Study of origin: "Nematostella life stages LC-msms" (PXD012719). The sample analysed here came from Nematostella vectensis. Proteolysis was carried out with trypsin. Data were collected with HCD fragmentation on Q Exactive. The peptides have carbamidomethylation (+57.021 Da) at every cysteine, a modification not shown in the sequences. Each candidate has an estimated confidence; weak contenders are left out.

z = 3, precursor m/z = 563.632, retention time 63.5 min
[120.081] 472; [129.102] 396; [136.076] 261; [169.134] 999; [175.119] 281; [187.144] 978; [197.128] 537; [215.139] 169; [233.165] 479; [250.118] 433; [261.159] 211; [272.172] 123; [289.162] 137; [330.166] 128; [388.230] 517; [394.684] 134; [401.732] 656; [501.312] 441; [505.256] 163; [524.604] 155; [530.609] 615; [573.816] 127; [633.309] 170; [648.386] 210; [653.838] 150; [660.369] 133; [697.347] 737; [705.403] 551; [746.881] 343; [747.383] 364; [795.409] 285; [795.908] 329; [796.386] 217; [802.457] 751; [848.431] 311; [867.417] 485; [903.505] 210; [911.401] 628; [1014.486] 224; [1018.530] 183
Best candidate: VPVSCKDTPGFIVNR (confident)
Molecular formula: C74H121N21O22S | Cleavages seen: 14 of 14 | Species: Nematostella vectensis | Stretches of unproven order: none
Fragment assignments:
175.119: y1 +R
289.162: y2 +N
388.230: y3 +V
501.312: y4 +I
648.386: y5 +F
705.403: y6 +G
802.457: y7 +P
401.732: y7(2+)
903.505: y8 +T
1018.530: y9 +D
573.816: y10(2+) +K
653.838: y11(2+) +C
697.347: y12(2+) +S
746.881: y13(2+) +V
795.409: y14(2+) +P
530.609: y14(3+)
197.128: b2 +VP
169.134: a2
233.165: int. FI-CO
261.159: int. FI
120.081: immonium F
747.383: y13(2+) M+1
795.908: y14(2+) M+1